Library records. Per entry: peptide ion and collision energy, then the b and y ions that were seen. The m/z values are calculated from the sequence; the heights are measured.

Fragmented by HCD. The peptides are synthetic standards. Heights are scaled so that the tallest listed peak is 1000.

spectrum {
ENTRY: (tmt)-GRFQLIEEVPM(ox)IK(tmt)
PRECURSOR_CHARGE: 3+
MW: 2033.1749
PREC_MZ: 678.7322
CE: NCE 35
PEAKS
222.150 : 20 [b2 2+]
359.714 : 40 [b4 2+]
367.228 : 270 [y4 2+]
376.276 : 260 [y1]
416.256 : 60 [b5 2+]
416.762 : 30 [y5 2+]
472.798 : 90 [b6 2+]
489.360 : 210 [y2]
537.319 : 270 [b7 2+]
590.361 : 10 [b3]
601.840 : 1000 [b8 2+]
602.346 : 730 [y8 2+]
636.395 : 70 [y3]
651.374 : 420 [b9 2+]
699.901 : 30 [b10 2+]
718.420 : 30 [b4]
733.448 : 280 [y4]
773.418 : 20 [b11 2+]
831.504 : 30 [b5]
832.516 : 30 [y5]
944.588 : 30 [b6]
961.559 : 10 [y6]
1073.630 : 60 [b7]
1090.602 : 20 [y7]
1202.673 : 330 [b8]
1203.686 : 250 [y8]
1301.741 : 150 [b9]
}

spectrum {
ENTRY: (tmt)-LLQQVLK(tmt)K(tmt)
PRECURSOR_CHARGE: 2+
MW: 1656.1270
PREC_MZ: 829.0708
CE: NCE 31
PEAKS
343.254 : 1000 [b1]
376.276 : 700 [y1]
456.338 : 820 [b2]
473.347 : 140 [y4 2+]
537.376 : 150 [y5 2+]
584.397 : 610 [b3]
601.405 : 280 [y6 2+]
641.437 : 490 [b7 2+]
657.947 : 490 [y7 2+]
712.456 : 510 [b4]
733.534 : 600 [y2]
811.524 : 680 [b5]
846.618 : 700 [y3]
924.608 : 410 [b6]
945.686 : 460 [y4]
1073.745 : 580 [y5]
1201.803 : 730 [y6]
1281.866 : 470 [b7]
1314.887 : 830 [y7]
}

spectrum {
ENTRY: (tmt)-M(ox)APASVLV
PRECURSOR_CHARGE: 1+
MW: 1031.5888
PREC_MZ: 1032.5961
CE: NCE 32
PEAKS
231.170 : 60 [y2]
330.239 : 80 [y3]
377.206 : 870 [b1]
448.243 : 1000 [b2]
545.295 : 60 [b3]
585.361 : 500 [y6]
616.333 : 260 [b4]
656.398 : 180 [y7]
703.365 : 580 [b5]
802.433 : 590 [b6]
915.517 : 400 [b7]
}

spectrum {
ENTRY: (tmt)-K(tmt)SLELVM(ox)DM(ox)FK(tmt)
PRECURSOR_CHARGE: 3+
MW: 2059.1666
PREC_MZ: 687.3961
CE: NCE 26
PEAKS
294.218 : 30 [b1 2+]
335.693 : 40 [y3 2+]
337.734 : 20 [b2 2+]
376.276 : 230 [y1]
393.207 : 40 [y4 2+]
394.276 : 100 [b3 2+]
458.797 : 340 [b4 2+]
466.725 : 200 [y5 2+]
515.339 : 520 [b5 2+]
516.259 : 90 [y6 2+]
523.344 : 240 [y2]
564.873 : 1000 [b6 2+]
572.801 : 40 [y7 2+]
587.428 : 20 [b1]
638.391 : 500 [b7 2+]
670.380 : 240 [y3]
695.904 : 590 [b8 2+]
769.422 : 170 [b9 2+]
785.406 : 250 [y4]
787.544 : 20 [b3]
842.956 : 120 [b10 2+]
916.587 : 70 [b4]
932.442 : 210 [y5]
1029.671 : 100 [b5]
1031.510 : 60 [y6]
1128.739 : 130 [b6]
1144.594 : 40 [y7]
1273.637 : 10 [y8]
1275.775 : 20 [b7]
1390.802 : 10 [b8]
}

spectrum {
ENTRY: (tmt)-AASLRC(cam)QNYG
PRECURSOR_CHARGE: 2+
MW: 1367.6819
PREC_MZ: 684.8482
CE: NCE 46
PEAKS
239.103 : 80 [y2]
301.207 : 340 [b1]
364.734 : 70 [b5 2+]
372.244 : 430 [b2]
459.276 : 1000 [b3]
572.361 : 400 [b4]
797.336 : 90 [y6]
888.492 : 40 [b6]
910.420 : 50 [y7]
997.452 : 50 [y8]
1068.489 : 110 [y9]
}

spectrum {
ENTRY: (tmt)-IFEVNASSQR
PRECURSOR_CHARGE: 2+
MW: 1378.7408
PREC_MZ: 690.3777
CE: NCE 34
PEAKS
175.119 : 690 [y1]
303.178 : 80 [y2]
343.254 : 1000 [b1]
390.210 : 70 [y3]
477.242 : 80 [y4]
490.323 : 240 [b2]
548.279 : 90 [y5]
619.365 : 510 [b3]
662.322 : 160 [y6]
718.434 : 260 [b4]
761.390 : 290 [y7]
832.477 : 190 [b5]
890.433 : 170 [y8]
903.514 : 170 [b6]
990.546 : 130 [b7]
1037.501 : 640 [y9]
1077.578 : 50 [b8]
1205.636 : 120 [b9]
}

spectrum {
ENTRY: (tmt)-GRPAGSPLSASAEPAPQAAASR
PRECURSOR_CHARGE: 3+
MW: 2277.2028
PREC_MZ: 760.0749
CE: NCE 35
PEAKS
175.119 : 60 [y1]
262.151 : 20 [y2]
333.188 : 20 [y3]
350.690 : 260 [y7 2+]
378.222 : 40 [b6 2+]
386.209 : 20 [y8 2+]
404.225 : 40 [y4]
426.748 : 30 [b7 2+]
434.735 : 60 [y9 2+]
443.293 : 20 [b2]
475.262 : 100 [y5]
483.290 : 110 [b8 2+]
526.806 : 230 [b9 2+]
562.325 : 230 [b10 2+]
603.321 : 50 [y6]
605.841 : 470 [b11 2+]
641.359 : 300 [b12 2+]
668.404 : 10 [b5]
700.374 : 360 [y7]
705.881 : 670 [b13 2+]
755.436 : 50 [b6]
771.411 : 90 [y8]
789.925 : 100 [b15 2+]
868.464 : 1000 [y9]
902.481 : 20 [b17 2+]
938.000 : 10 [b18 2+]
965.573 : 40 [b8]
973.518 : 10 [b19 2+]
997.506 : 160 [y10]
1052.605 : 50 [b9]
1068.543 : 130 [y11]
1123.642 : 40 [b10]
1155.575 : 140 [y12]
1210.674 : 30 [b11]
1226.612 : 60 [y13]
1281.711 : 30 [b12]
1313.644 : 70 [y14]
1410.754 : 130 [b13]
1523.781 : 10 [y16]
1578.844 : 20 [b15]
}